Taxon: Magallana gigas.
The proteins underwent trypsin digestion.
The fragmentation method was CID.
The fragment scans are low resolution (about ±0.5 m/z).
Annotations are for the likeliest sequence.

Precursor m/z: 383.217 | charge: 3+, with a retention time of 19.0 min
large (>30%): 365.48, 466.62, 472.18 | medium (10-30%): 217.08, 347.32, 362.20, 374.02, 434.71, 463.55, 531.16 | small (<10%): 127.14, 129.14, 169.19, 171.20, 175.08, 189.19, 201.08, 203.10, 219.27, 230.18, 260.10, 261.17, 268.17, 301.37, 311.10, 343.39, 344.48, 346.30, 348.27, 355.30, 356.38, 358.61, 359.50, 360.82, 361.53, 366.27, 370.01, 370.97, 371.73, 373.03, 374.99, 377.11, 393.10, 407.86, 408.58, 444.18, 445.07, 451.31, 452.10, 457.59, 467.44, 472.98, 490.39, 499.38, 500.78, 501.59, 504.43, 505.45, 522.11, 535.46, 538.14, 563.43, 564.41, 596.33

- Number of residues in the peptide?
  A total of 10 residues.

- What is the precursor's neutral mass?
  It comes to 1146.629 Da, via (m/z − 1.00728) × 3.

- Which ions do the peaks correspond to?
  217.08	b2
466.62	y8^2+
531.16	y9^2+

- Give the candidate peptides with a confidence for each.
  SEM(ox)VTIKPVK
Confidence: 95%

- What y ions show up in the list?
  y8 and y9.

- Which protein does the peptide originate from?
  sulfite oxidase (CGI_10026671, K1RFW1), residues 249 to 258 (shared; other genes: 4).